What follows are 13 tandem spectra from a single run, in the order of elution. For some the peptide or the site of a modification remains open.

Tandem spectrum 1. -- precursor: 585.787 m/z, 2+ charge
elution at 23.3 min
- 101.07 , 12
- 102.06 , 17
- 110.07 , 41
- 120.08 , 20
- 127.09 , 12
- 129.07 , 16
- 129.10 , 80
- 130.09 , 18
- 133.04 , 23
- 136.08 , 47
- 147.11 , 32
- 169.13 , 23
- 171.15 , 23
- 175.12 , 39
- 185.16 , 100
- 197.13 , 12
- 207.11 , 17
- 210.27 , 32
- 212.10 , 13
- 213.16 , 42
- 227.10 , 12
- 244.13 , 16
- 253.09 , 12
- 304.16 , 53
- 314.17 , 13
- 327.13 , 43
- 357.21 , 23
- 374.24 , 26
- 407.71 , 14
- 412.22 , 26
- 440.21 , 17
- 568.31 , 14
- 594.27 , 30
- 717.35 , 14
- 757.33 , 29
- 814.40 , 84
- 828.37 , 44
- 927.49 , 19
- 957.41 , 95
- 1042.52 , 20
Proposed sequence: VIEAYC(+57.02)TSAR isolated at M+1 - 99%
Bond coverage: 5 of 9
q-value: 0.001
Stretches of unproven order: V1-I2, C6-A9
Peak annotations: y(1) +R = 175.12, y(5) = 594.27, y(6) +Y = 757.33, y(7) +A = 828.37, y(8) +E = 957.41, b(2) +VI = 213.16, a(2) = 185.16, int. IEA = 314.17, immonium E = 102.06, immonium C(cam) = 133.04, immonium Y = 136.08

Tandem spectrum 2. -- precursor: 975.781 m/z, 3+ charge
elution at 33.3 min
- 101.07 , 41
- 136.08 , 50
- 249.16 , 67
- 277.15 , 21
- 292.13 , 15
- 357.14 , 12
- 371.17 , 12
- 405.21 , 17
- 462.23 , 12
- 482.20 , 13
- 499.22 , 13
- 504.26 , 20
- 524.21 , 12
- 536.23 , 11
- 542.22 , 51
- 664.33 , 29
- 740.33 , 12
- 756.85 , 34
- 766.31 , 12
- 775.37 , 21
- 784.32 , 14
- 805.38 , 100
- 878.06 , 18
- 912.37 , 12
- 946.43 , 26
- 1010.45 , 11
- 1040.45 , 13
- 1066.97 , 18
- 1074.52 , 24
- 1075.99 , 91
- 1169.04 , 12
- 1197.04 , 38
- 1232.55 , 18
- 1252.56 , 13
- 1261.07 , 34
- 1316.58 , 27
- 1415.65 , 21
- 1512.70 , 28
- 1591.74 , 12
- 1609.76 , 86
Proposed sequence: LYQGAGGQP(+15.99)GGEGGAPPPEDKPTEDKDEL - 35%
Peak annotations: y(4) = 504.26, y(8) = 946.43, y(9) +K = 1074.52, y(12) +PED = 1415.65, y(13) +P = 1512.70, y(13) 2+ = 756.85, y(14) +P = 1609.76, y(14) 2+ = 805.38, y(21) 2+ = 1075.99, y(24) 2+ +GGQ = 1197.04, y(25) 2+ +A = 1232.55, y(26) 2+ +G = 1261.07, b(2) +LY = 277.15, b(3) +Q = 405.21, b(4) +G = 462.23, b(8) = 775.37, b(15) = 1316.58, y(14)-H2O = 1591.74, y(20)-H2O 2+ = 1010.45, y(21)-H2O 2+ = 1066.97, y(26)-NH3 2+ = 1252.56, a(2) = 249.16, int. YQ = 292.13, int. P(+15.99)GGE = 357.14, int. PPPED = 536.23, int. PPPEDK = 664.33, immonium Q = 101.07, immonium Y = 136.08

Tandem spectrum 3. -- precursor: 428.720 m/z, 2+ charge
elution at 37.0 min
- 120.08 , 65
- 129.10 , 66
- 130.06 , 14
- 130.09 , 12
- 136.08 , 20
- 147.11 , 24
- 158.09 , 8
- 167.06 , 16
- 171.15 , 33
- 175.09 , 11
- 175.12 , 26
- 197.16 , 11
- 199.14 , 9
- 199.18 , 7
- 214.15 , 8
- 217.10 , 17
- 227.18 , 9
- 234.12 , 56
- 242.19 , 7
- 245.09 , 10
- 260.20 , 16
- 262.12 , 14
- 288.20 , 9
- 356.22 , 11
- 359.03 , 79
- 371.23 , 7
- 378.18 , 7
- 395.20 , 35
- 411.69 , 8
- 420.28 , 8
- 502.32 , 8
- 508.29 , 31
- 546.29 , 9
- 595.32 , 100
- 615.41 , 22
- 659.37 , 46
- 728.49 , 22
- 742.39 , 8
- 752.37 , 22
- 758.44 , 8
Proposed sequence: NFSLGYR - 99%
Bond coverage: 5 of 6
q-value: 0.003
Specificity: one end was not made by the enzyme
Stretches of unproven order: G5-Y6
Peak annotations: y(1) +R = 175.12, y(3) +GY = 395.20, y(4) +L = 508.29, y(5) +S = 595.32, y(6) +F = 742.39, b(2) +NF = 262.12, y(1)-NH3 = 158.09, y(3)-NH3 = 378.18, b(2)-NH3 = 245.09, a(2) = 234.12, immonium F = 120.08, immonium Y = 136.08

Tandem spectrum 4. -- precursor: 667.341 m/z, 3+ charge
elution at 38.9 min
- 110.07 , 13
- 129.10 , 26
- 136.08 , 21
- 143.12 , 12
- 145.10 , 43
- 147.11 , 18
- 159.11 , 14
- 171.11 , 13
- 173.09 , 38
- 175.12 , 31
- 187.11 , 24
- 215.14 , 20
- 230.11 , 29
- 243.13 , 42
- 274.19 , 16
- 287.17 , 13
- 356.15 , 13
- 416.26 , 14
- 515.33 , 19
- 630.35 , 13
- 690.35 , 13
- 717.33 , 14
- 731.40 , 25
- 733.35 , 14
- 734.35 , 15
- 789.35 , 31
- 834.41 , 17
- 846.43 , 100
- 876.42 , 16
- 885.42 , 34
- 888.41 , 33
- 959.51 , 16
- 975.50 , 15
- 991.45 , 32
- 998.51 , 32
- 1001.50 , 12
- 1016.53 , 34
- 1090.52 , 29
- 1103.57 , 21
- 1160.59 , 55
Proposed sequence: RPMSSSAPAIIVDNNGDVR isolated at M+1 - 90%
Bond coverage: 7 of 18
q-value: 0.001
Stretches of unproven order: R1-A7, P8-A9, D13-D17
Peak annotations: y(1) +R = 175.12, y(2) +V = 274.19, y(7) = 789.35, y(8) +V = 888.41, y(9) +I = 1001.50, b(7) = 717.33, b(9) +PA = 885.42, b(10) +I = 998.51

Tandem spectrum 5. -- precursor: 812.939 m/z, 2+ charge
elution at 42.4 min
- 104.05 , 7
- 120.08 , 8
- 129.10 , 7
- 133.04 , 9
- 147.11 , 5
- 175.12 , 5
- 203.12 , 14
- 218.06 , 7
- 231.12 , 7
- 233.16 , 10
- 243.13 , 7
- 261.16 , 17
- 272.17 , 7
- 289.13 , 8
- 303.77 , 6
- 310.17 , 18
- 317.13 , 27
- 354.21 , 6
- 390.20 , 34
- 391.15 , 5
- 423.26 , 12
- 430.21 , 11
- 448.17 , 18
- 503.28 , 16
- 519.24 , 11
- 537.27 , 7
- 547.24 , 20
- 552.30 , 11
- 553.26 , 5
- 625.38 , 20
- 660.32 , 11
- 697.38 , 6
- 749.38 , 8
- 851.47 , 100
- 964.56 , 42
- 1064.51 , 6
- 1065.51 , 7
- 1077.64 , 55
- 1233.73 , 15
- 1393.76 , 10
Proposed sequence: MVC(+57.02)GVILPEPQKPR isolated at M+1 - 99%
Bond coverage: 9 of 13
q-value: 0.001
Stretches of unproven order: M1-V2, P8-E9, P10-K12
Peak annotations: y(1) +R = 175.12, y(2) +P = 272.17, y(5) +PQK = 625.38, y(7) +PE = 851.47, y(8) +L = 964.56, y(9) +I = 1077.64, y(11) +GV = 1233.73, y(12) +C(+57.02) = 1393.76, y(12) 2+ = 697.38, b(2) +MV = 231.12, b(3) +C(+57.02) = 391.15, b(4) +G = 448.17, b(5) +V = 547.24, b(6) +I = 660.32, a(2) = 203.12, a(5) = 519.24, int. C(+57.02)G = 218.06, int. VC(+57.02)G = 317.13, int. PQK = 354.21, int. C(+57.02)GVI = 430.21, immonium M = 104.05, immonium C(cam) = 133.04

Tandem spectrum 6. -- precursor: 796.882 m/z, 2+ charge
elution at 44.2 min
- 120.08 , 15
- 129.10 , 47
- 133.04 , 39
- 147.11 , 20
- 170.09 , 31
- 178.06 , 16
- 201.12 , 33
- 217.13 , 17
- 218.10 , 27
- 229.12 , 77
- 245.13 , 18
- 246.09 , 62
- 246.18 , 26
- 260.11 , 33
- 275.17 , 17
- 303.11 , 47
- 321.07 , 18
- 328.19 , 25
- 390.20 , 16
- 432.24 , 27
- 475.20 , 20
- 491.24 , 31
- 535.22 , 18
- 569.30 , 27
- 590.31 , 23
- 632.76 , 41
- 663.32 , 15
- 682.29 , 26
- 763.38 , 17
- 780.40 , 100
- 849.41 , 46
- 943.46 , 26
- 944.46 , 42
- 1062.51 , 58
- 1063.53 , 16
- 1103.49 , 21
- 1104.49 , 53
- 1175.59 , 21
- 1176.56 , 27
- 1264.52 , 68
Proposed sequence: NMGLNNVC(+57.02)VVTDQK isolated at M+1 - 99%
Bond coverage: 9 of 13
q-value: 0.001
Stretches of unproven order: N1-M2, N5-V7, C8-V9
Peak annotations: y(1) +K = 147.11, y(2) +Q = 275.17, y(3) +D = 390.20, y(4) +T = 491.24, y(5) +V = 590.31, y(7) +C(+57.02)V = 849.41, y(10) +NNV = 1176.56, b(2) +NM = 246.09, b(3) +G = 303.11, y(1)-H2O = 129.10, a(2) = 218.10, immonium C(cam) = 133.04

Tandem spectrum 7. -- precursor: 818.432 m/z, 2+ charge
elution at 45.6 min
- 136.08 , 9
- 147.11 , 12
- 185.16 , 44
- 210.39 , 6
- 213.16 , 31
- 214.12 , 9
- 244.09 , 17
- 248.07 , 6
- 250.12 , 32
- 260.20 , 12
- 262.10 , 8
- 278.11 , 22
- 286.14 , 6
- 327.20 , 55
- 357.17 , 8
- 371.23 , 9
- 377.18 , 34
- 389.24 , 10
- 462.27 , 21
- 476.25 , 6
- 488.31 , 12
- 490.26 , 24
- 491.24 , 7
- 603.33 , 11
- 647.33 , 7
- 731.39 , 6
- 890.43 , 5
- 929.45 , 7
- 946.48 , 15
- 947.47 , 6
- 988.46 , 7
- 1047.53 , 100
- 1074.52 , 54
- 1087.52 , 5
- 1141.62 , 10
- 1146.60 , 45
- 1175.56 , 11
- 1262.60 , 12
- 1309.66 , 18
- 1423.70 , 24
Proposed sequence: no reliable match

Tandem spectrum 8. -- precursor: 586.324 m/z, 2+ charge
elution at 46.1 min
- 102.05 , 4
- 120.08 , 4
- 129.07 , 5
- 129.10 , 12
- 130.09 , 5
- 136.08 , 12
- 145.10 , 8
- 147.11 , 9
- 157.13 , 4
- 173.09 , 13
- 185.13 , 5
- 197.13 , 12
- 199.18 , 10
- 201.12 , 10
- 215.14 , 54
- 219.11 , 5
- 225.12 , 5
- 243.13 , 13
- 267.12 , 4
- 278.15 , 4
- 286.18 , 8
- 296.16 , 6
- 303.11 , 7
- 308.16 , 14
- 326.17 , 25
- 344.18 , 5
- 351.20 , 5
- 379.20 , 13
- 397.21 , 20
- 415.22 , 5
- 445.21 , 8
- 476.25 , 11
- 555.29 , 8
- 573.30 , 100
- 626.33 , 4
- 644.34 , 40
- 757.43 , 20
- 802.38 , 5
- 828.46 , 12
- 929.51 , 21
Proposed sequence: EIATLAPPTMK - 50% or EITALAPPTMK - 25%
The peaks leave doubt about the order of one residue pair.
Peak annotations for the leading candidate: y(1) +K = 147.11, y(2) +M = 278.15, y(3) +T = 379.20, y(4) +P = 476.25, y(5) +P = 573.30, y(6) +A = 644.34, y(7) +L = 757.43, y(9) +AT = 929.51, b(2) +EI = 243.13, b(4) +AT = 415.22, y(1)-H2O = 129.10, y(1)-NH3 = 130.09, y(5)-H2O = 555.29, y(6)-H2O = 626.33, b(2)-H2O = 225.12, b(3)-H2O = 296.16, b(4)-H2O = 397.21, a(1) = 102.05, a(2) = 215.14, a(3) = 286.18, int. AT-CO = 145.10, int. IA-CO = 157.13, int. AT = 173.09, int. IA = 185.13

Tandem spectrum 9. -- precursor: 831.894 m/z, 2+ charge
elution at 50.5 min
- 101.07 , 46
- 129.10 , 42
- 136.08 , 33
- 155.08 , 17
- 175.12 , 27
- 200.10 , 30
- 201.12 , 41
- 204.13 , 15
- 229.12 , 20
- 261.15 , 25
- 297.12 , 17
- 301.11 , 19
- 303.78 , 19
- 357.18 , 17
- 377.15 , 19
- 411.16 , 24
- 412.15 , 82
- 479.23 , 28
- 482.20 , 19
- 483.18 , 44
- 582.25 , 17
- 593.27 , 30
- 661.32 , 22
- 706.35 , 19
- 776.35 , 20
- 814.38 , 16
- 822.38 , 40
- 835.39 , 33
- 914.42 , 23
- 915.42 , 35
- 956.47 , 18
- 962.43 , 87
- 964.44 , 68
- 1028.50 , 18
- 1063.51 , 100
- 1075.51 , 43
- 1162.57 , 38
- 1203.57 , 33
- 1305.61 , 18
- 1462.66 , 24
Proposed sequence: QANDAVVEEINSMGGK isolated at M+1 - 99%
Bond coverage: 10 of 15
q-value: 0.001
Stretches of unproven order: Q1-A2, N3-A5, S12-M13, G15-K16
Peak annotations: y(2) +GK = 204.13, y(3) +G = 261.15, y(5) +SM = 479.23, y(6) +N = 593.27, y(7) +I = 706.35, y(8) +E = 835.39, y(9) +E = 964.44, y(10) +V = 1063.51, y(11) +V = 1162.57, y(14) +NDA = 1462.66, b(2) +QA = 200.10, y(1)-H2O = 129.10, b(3)-NH3 = 297.12, b(4)-H2O = 411.16, b(4)-NH3 = 412.15, b(5)-H2O = 482.20, b(5)-NH3 = 483.18, b(6)-NH3 = 582.25, a(1) = 101.07, prec-H2O 2+ = 822.38, int. VE-CO = 201.12, int. VE = 229.12, int. AND = 301.11, int. EIN = 357.18

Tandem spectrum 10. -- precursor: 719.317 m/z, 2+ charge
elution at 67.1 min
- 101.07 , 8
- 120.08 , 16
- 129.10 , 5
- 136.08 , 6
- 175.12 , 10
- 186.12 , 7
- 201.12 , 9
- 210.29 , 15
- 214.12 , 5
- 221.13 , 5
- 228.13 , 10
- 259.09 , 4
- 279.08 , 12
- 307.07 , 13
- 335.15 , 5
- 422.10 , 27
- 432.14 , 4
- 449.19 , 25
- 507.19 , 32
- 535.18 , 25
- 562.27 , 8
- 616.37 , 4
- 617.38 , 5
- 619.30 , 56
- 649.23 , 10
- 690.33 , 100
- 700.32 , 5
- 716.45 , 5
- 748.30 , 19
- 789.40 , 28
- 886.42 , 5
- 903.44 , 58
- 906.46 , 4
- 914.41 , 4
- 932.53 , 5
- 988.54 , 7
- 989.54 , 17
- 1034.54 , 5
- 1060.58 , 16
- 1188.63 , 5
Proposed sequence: C(+39.99)YDINVAGINC(+57.02)R - 75%
Peak annotations: y(1) +R = 175.12, y(2) +C(+57.02) = 335.15, y(3) +N = 449.19, y(4) +I = 562.27, y(5) +G = 619.30, y(6) +A = 690.33, y(7) +V = 789.40, y(8) +N = 903.44, b(2) +C(+39.99)Y = 307.07, b(3) +D = 422.10, b(4) +I = 535.18, b(5) +N = 649.23, b(6) +V = 748.30, y(8)-NH3 = 886.42, a(2) = 279.08, a(4) = 507.19, int. NV-CO = 186.12, int. NV = 214.12, int. IN = 228.13, immonium Y = 136.08

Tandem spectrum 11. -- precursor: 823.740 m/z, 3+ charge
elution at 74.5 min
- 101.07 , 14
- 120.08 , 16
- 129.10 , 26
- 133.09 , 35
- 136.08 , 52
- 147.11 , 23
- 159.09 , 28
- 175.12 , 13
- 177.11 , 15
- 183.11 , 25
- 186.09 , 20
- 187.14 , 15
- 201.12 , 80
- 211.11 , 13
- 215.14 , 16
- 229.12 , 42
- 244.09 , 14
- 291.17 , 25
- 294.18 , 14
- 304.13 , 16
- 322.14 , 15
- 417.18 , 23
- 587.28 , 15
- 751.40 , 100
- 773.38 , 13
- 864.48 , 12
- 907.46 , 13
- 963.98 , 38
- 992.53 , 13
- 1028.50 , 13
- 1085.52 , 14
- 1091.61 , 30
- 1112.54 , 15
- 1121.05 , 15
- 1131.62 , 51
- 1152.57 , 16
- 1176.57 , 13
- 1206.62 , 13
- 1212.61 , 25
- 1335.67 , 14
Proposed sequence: EVANEGGALVAGNIC(+57.02)QIPSYLSGK + a sodium ion in place of a proton (+21.982 Da) (site open) - 40%
Peak annotations: y(1) +K = 147.11, y(3) +SG = 291.17, y(7) = 751.40, y(8) +I = 864.48, y(9) +Q = 992.53, y(10) +C(+57.02) = 1152.57, y(20) 2+ = 1028.50, y(21) 2+ +N = 1085.52, y(22) 2+ +A = 1121.05, b(2) +EV = 229.12, y(1)-H2O = 129.10, y(22)-NH3 2+ = 1112.54, b(2)-H2O = 211.11, a(2) = 201.12, int. AN = 186.09, immonium Q = 101.07, immonium Y = 136.08

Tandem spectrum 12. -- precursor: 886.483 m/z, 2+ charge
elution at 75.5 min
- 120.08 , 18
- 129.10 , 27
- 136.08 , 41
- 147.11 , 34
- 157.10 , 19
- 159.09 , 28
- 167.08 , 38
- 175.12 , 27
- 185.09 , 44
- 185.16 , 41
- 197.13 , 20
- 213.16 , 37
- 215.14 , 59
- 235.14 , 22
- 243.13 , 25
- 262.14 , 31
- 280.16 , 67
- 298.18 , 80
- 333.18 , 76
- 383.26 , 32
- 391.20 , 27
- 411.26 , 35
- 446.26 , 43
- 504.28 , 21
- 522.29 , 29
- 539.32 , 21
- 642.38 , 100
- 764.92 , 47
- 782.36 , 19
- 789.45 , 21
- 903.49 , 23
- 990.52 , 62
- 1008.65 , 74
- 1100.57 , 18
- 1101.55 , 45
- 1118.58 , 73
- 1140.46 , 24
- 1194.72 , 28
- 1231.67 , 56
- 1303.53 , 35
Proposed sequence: VYEGQ(+0.98)GEPLVIIAVAGR - 45% or VYEGQGEPLVIIAVAGR isolated at M+1 - 5%
Either deamidation, or the instrument picked a heavier isotope.
Peak annotations for the leading candidate: y(1) +R = 175.12, y(10) = 1008.65, y(12) +GE = 1194.72, a(2) = 235.14, immonium Y = 136.08

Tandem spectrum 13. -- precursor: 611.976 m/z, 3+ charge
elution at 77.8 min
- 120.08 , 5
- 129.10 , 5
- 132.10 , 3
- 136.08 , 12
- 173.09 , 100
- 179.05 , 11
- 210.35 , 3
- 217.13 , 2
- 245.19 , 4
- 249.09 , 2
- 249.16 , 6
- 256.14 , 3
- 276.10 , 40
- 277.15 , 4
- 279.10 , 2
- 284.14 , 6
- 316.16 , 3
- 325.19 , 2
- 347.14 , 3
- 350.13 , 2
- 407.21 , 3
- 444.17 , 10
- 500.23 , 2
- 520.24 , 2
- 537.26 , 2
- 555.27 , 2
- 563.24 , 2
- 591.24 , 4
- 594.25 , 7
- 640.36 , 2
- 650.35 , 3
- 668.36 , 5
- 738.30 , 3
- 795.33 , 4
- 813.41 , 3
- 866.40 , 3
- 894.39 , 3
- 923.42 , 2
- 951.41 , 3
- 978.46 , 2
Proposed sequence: ITEGGPLPFAYDILAPC(+57.02) - 90%
Bond coverage: 5 of 16
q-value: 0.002
Specificity: one end was not made by the enzyme
Stretches of unproven order: I1-P6, P8-L14
Peak annotations: y(1) +C(+57.02) = 179.05, y(2) +P = 276.10, y(3) +A = 347.14, b(6) = 555.27, b(7) +L = 668.36, b(6)-H2O = 537.26, b(7)-H2O = 650.35, a(7) = 640.36, int. PFA = 316.16, int. GGPL = 325.19, int. AYD = 350.13, int. PFAYD = 594.25, immonium F = 120.08, immonium Y = 136.08

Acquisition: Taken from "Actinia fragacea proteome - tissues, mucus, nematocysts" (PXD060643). The specimen is from Actinia fragacea. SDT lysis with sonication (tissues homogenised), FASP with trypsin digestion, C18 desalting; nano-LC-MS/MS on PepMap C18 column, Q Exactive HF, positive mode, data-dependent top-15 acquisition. Recorded for this sample: material: nematocysts; extract: SDT buffer protein extract, trypsin digest. The protein sample was treated with trypsin for digestion. Instrument for these spectra: Q Exactive HF.